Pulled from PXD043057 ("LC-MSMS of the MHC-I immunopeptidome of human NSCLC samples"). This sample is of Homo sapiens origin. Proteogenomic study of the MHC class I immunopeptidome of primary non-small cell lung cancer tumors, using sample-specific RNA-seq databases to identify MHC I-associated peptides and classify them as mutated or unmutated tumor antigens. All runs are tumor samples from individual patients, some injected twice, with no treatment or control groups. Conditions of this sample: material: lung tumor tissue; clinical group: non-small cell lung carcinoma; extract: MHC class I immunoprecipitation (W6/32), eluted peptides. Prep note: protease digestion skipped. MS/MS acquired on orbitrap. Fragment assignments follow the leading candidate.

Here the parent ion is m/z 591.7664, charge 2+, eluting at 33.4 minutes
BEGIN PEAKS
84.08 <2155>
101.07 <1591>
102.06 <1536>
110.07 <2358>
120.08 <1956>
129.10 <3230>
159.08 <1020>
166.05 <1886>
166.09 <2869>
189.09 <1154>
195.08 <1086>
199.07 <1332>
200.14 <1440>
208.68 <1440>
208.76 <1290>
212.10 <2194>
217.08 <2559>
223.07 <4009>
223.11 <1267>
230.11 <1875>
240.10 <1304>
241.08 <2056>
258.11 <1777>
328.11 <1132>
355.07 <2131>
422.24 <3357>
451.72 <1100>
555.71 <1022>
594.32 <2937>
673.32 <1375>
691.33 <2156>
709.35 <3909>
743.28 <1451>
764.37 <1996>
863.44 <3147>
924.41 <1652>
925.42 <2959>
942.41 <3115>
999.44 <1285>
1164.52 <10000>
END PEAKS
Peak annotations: y1 +F at 166.09; y2 +G at 223.11; y4 +KA at 422.24; y6 +TA at 594.32; y7 +D at 709.35; y9 +SE at 925.42; b2 +QE at 258.11; b2-H2O at 240.10; b2-NH3 at 241.08; b3-NH3 at 328.11; b7-H2O at 743.28; b9-H2O at 942.41; b10-H2O at 999.44; a1 at 101.07; a2 at 230.11; internal ES-CO at 189.09; internal ES-H2O at 199.07; internal AK at 200.14; internal ES at 217.08; imm. K-NH3 at 84.08; imm. E at 102.06; imm. F at 120.08
Match: QESEDTAKAGF [0.99]
PTMs: none | Share of listed intensity explained: 51% | Bond coverage: 6 of 10 | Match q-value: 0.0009 | Source protein: Tyrosine-protein phosphatase non-receptor type 6 (PTPN6, P29350) | Position in protein: 234-244 | Species: Homo sapiens | Residues whose order the peaks leave open: Q1-E2, S3-E4, T6-A7, K8-A9